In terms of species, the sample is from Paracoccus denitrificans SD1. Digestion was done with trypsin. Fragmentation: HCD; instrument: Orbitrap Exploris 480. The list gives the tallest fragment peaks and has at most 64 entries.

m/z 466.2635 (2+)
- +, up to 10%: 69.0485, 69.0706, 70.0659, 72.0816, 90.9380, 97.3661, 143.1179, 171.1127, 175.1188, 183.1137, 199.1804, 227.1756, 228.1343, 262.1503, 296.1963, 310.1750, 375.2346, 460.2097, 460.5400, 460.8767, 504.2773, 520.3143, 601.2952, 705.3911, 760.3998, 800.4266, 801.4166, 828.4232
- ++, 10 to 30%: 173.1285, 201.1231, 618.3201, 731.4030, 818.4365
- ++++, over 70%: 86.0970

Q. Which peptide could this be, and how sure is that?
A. ISLNEISR, firm

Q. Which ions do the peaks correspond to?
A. 175.1188 [y1] | 262.1503 [y2] | 375.2346 [y3] | 504.2773 [y4] | 618.3201 [y5] | 731.4030 [y6] | 818.4365 [y7] | 201.1231 [b2] | 601.2952 [y5-NH3] | 800.4266 [y7-H2O] | 801.4166 [y7-NH3] | 183.1137 [b2-H2O] | 296.1963 [b3-H2O] | 173.1285 [a2] | 228.1343 [int. LN] | 86.0970 [imm(L/I)]

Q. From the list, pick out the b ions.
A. b2.

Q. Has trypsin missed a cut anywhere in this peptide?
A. There are none.

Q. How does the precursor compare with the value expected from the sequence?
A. theoretical_mz=466.2640; error=-1.1 ppm.

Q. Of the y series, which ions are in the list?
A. y1, y2, y3, y4, y5, y6 and y7.